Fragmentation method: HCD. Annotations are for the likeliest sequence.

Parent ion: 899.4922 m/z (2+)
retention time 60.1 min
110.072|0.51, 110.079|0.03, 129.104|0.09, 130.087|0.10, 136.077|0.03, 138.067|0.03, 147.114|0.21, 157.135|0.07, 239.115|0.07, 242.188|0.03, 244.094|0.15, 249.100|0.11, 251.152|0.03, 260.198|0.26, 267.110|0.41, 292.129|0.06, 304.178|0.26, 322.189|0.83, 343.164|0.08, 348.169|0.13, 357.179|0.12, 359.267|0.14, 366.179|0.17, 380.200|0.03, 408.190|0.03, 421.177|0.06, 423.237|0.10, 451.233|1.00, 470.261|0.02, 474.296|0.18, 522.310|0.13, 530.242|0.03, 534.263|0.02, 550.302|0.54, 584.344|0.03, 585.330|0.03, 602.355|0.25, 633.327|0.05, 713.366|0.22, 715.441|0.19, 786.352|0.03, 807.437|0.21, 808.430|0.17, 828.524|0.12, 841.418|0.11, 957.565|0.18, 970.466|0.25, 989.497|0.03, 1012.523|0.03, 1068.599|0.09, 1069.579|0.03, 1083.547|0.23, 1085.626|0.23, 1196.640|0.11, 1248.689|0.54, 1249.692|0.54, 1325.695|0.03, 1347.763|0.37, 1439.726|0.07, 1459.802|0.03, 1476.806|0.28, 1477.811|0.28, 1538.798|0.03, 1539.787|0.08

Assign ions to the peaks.
147.114	y1 +K
260.198	y2 +L
359.267	y3 +V
474.296	y4 +D
602.355	y5 +Q
715.441	y6 +I
828.524	y7 +L
957.565	y8 +E
1085.626	y9 +Q
1248.689	y10 +Y
1347.763	y11 +V
1476.806	y12 +E
807.437	y13(2+) +H
322.189	b3 +AIH
451.233	b4 +E
550.302	b5 +V
713.366	b6 +Y
841.418	b7 +Q
970.466	b8 +E
1083.547	b9 +L
1196.640	b10 +I
1439.726	b12 +QD
1538.798	b13 +V
129.104	y1-H2O
130.087	y1-NH3
242.188	y2-H2O
584.344	y5-H2O
585.330	y5-NH3
1068.599	y9-NH3
304.178	b3-H2O
157.135	a2
423.237	a4
522.310	a5
239.115	int. HE-CO
244.094	int. QD
249.100	int. HE-H2O
251.152	int. IH
267.110	int. HE
292.129	int. YQ
343.164	int. QDV
348.169	int. HEV-H2O
357.179	int. IQD
366.179	int. HEV
421.177	int. YQE
470.261	int. LIQD
534.263	int. YQEL
110.072	Imm-H
136.077	Imm-Y
1249.692	y10 13C
1477.811	y12 13C

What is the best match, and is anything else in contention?
1. AIHEVYQELIQDVLK | secure

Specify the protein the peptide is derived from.
Differentially expressed in FDCP 6 homolog (DEF6, Q9H4E7), residues 205 to 219.

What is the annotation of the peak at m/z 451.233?
The peak at m/z 451.233 is b4: the first 4 residues (AIHE), charge 1+.

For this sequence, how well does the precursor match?
Calculated m/z 899.4909 implies an error of +1.4 ppm.